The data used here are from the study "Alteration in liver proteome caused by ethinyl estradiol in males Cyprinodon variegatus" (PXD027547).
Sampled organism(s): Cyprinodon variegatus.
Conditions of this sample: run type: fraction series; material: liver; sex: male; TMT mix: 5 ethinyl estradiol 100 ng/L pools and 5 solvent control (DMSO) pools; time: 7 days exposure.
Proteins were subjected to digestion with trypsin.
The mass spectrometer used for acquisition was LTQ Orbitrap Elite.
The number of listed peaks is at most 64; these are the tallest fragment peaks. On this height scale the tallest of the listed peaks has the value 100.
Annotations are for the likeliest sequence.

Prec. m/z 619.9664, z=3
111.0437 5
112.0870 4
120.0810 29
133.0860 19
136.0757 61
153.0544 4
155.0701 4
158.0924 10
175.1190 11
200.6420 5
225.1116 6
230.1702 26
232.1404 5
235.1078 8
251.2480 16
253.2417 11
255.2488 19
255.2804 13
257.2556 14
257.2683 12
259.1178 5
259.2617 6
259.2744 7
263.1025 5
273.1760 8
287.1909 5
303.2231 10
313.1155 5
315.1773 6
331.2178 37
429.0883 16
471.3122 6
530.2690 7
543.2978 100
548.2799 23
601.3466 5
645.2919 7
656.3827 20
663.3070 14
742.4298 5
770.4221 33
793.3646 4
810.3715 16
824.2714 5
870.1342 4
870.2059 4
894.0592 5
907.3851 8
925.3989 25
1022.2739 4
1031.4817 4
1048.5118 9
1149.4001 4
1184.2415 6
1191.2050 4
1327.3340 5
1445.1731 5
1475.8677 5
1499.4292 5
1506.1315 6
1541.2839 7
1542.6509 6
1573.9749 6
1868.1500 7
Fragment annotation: b3 = 543.2978 | imm Y = 136.0757 | b1 = 331.2178 | b5 = 770.4221 | imm F = 120.0810 | intact tag = 230.1702 | y8 = 925.3989 | y5 = 548.2799 | b4 = 656.3827 | y7 = 810.3715 | y6 = 663.3070 | y1 = 175.1190 | a1 = 303.2231 | y1-NH3 = 158.0924 | b7 = 1048.5118 | int. DF-CO = 235.1078 | y8-H2O = 907.3851 | y6-H2O = 645.2919 | y5-H2O = 530.2690 | y3-H2O = 315.1773 | y2 = 232.1404 | a5 = 742.4298 | int. DF = 263.1025 | b7-NH3 = 1031.4817 | imm R-NH3 = 112.0870
Peptide candidates:
* (tmt)-TPDLNYDFDTNTGR 0.99
Share of listed intensity explained: 63%
Backbone bonds with an ion: 10 of 13
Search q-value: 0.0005
Protein: Xanthine dehydrogenase/oxidase (A0A3Q2CXN6)
Species: Cyprinodon variegatus
Residues whose order the peaks leave open: P2-D3, T10-T12